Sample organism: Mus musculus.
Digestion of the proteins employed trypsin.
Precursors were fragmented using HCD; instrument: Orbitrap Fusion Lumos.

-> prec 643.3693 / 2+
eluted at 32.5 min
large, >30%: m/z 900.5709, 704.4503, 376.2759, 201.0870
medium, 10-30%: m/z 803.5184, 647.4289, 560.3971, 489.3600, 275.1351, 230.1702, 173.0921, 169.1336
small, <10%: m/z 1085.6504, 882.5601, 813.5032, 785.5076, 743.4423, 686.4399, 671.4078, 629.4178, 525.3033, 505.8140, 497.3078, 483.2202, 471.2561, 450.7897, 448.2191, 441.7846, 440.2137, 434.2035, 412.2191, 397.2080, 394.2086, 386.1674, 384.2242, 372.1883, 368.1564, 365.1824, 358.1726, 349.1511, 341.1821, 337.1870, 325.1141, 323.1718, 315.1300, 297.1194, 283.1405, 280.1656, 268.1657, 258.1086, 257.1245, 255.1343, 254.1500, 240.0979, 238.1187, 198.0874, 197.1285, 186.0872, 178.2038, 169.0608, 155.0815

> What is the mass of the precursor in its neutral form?
Computed: 1284.724 Da. Method: (m/z − 1.00728) × 2.

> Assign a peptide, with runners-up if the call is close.
1) AEGQPVGSALK(+229.16): 99%

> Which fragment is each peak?
169.1336 → internal-PV-CO
173.0921 → a2
186.0872 → internal-GQ
197.1285 → internal-PV
201.0870 → b2
230.1702 → whole tag
240.0979 → b3-H2O
254.1500 → internal-PVG
258.1086 → b3
283.1405 → internal-GQP
297.1194 → internal-EGQ-H2O
315.1300 → internal-EGQ
341.1821 → internal-PVGS
358.1726 → a4
368.1564 → b4-H2O
376.2759 → y1
386.1674 → b4
412.2191 → internal-PVGSA
441.7846 → y7-H2O(2+)
450.7897 → y7(2+)
483.2202 → b5
489.3600 → y2
505.8140 → y8-H2O(2+)
525.3033 → internal-PVGSAL
560.3971 → y3
629.4178 → y4-H2O
647.4289 → y4
686.4399 → y5-H2O
704.4503 → y5
785.5076 → y6-H2O
803.5184 → y6
882.5601 → y7-H2O
900.5709 → y7
1085.6504 → y9